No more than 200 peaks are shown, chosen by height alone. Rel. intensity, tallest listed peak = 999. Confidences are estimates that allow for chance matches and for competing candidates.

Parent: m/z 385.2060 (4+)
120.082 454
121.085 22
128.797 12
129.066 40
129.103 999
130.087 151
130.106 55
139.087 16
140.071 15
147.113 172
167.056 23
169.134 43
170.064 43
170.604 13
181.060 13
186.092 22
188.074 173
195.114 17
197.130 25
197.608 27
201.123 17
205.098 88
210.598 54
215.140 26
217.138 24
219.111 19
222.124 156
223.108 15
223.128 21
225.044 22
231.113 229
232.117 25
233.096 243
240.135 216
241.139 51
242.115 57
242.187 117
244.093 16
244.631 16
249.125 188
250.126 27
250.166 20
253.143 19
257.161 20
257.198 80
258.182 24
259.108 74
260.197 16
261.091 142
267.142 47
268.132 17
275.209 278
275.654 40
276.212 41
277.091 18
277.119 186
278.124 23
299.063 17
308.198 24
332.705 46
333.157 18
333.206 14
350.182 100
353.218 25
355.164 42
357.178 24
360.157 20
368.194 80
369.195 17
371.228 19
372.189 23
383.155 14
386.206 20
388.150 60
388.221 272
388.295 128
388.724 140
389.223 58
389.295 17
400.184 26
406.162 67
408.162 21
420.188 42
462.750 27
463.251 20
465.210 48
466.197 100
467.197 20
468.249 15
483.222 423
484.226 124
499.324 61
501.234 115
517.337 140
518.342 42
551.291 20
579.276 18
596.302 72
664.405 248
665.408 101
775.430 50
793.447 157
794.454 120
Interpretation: EKQDLMEFEIKK
Reliability: 0.99
Precursor error: +5.9 ppm
Bonds covered: 8 of 11
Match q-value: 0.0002
Residues the ladder does not order: E1-D4
Ion assignments: 120.082 imm F; 121.085 imm F isotope; 129.103 y1-18; 130.087 y1-17; 130.106 y1-18 isotope; 147.113 y1; 233.096 int ME-28; 240.135 b2-18; 241.139 b2-18 isotope; 242.115 b4-18^2; 242.187 int IK; 244.093 int QD; 249.125 int EF-28; 250.126 int EF-28 isotope; 250.166 y4-18^2; 257.161 int KQ; 257.198 y2-18; 258.182 y2-17; 259.108 int EF-18; 261.091 int ME; 275.209 y2; 276.212 y2 isotope; 277.119 int EF; 278.124 int EF isotope; 332.705 y5^2; 333.206 y5^2 isotope; 353.218 int EIK-18; 357.178 int QDL; 368.194 b3-18; 369.195 b3-18 isotope; 371.228 int EIK; 372.189 int KQD; 388.150 int EFE-18; 388.221 y6-18^2; 388.295 y3; 388.724 y6-18^2 isotope; 389.223 y6-18^2 2nd isotope; 389.295 y3 isotope; 406.162 int EFE; 408.162 int MEF; 462.750 y7^2; 463.251 y7^2 isotope; 483.222 b4-18; 484.226 b4-18 isotope; 499.324 y4-18; 501.234 b4; 517.337 y4; 518.342 y4 isotope; 596.302 b5-18; 664.405 y5; 665.408 y5 isotope; 775.430 y6-18; 793.447 y6; 794.454 y6 isotope

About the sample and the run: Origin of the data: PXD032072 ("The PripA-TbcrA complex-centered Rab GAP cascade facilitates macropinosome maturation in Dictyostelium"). The sample comes from Dictyostelium discoideum. The protease used was trypsin. Run on Q Exactive, fragmented with HCD.